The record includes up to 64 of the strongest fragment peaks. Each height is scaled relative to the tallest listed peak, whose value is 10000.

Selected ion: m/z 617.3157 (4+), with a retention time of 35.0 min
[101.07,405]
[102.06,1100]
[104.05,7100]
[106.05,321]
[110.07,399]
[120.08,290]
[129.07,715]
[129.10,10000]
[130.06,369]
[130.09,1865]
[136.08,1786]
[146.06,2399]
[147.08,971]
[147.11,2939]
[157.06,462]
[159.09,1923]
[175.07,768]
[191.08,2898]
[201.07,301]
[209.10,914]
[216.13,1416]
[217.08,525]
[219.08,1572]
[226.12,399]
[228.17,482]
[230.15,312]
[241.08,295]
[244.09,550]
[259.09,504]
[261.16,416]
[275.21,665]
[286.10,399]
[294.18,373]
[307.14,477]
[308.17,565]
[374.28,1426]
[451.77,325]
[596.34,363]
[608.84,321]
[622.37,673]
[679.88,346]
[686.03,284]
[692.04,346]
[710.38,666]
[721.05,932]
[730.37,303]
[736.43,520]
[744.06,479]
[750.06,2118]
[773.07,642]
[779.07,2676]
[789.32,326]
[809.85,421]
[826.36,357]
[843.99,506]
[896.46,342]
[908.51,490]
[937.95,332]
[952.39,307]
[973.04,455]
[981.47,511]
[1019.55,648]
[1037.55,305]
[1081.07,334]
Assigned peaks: Imm-E (102.06), Imm-M (104.05), y1-H2O (129.10), y1-NH3 (130.09), int SS-CO (147.08), y1 (147.11), int SS-H2O (157.06), int SS (175.07), a2 (191.08), b2-H2O (201.07), int SK (216.13), int SE (217.08), b2 (219.08), int VK (228.17), int EE-H2O (241.08), int EE (259.09), y2 (275.21), y3 (374.28), y7++ (451.77), y10++ (622.37), y11++ (679.88), y17+++ (692.04), y18+++ (721.05), y12++ (736.43), y19+++ (750.06), y20+++ (779.07), y14++ (843.99), y15++ (908.51), y16++ (973.04), y17++ (1037.55), y18++ (1081.07)
Possible sequences:
  MSSSEEESKIDLLDRKEDVKK (prob. 0.99)
PTMs: none | Formula: C102H176N28O40S | Theoretical neutral mass: 2465.2319 Da | Error: +0.7 ppm | From protein: Tyrosine--tRNA ligase, cytoplasmic (YARS1, P54577) | Measured neutral mass: 2465.234 Da | Stretches of unproven order: S8-K9, L12-D14, R15-D18

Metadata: Source organism: Homo sapiens. The sample: method: strong cation exchange fractionation; extract: strong cation exchange peptide fraction; fraction: SCX fraction 5. Protein digestion was performed with trypsin. The method of fragmentation was HCD.